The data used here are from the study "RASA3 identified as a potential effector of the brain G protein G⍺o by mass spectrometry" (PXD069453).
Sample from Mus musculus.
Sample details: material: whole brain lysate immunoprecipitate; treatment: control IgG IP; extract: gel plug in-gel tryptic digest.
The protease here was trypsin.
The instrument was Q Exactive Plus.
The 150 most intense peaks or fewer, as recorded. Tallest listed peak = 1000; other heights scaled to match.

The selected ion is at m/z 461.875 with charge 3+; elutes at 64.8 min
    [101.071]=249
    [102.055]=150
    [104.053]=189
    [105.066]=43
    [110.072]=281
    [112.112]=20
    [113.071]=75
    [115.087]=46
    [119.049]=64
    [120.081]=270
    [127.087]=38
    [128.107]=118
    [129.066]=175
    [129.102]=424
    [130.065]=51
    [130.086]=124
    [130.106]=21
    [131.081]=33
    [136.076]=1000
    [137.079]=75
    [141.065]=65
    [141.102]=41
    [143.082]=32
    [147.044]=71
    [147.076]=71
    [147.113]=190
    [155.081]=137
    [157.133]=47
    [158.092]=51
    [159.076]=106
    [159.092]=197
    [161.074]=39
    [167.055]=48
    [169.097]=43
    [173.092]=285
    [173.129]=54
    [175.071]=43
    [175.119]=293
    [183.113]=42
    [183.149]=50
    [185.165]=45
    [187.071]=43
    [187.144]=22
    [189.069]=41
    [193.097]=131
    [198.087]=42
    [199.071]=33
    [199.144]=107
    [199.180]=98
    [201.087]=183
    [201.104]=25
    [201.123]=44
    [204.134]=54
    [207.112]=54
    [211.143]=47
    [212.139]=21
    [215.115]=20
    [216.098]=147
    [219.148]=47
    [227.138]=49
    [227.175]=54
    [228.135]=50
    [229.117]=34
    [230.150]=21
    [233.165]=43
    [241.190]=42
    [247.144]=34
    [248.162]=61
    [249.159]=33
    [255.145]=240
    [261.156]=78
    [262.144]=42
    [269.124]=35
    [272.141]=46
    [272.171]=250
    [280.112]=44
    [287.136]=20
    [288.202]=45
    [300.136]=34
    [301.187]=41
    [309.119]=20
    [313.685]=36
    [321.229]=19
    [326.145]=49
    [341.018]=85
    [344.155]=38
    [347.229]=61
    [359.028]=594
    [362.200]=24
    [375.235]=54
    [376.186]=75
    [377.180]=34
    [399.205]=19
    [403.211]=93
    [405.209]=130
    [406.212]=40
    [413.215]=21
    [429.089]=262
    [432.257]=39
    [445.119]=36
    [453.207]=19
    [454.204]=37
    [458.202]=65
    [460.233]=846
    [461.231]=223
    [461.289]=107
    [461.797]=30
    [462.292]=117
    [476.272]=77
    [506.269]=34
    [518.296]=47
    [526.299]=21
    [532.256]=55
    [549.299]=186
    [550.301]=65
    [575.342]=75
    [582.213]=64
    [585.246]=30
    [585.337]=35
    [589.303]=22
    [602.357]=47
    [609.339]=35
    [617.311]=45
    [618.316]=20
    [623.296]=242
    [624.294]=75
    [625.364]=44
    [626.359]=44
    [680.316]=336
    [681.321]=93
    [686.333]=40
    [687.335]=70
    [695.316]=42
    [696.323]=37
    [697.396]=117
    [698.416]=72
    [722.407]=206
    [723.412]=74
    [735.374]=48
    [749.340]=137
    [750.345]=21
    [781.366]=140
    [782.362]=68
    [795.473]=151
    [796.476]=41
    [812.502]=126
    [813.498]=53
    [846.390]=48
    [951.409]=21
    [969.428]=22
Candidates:
1. GASQAGMTGYGMPR (confidence 99%)
Modifications: none
Formula: C56H90N18O19S2
Monoisotopic mass: 1382.6071 Da
Intensity explained: 34%
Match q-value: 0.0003
Neutral mass: 1382.603 Da
Stretches of unproven order: G1-A2, G6-M7
Fragment assignments: a2 (101.071), imm. M (104.053), b2 (129.066), imm. Y (136.076), imm. Y M+1 (137.079), y1-17 (158.092), y1 (175.119), b3-18 (198.087), b3 (216.098), y2-17 (255.145), internal ASQ-18 (269.124), y2 (272.171), internal ASQ (287.136), b4-18 (326.145), b4 (344.155), y3 (403.211), b6-18 (454.204), y4 (460.233), b7-18 (585.246), y5 (623.296), y6 (680.316), y6 M+1 (681.321), y7 (781.366), y7 M+1 (782.362), y9-18 (951.409), y9 (969.428)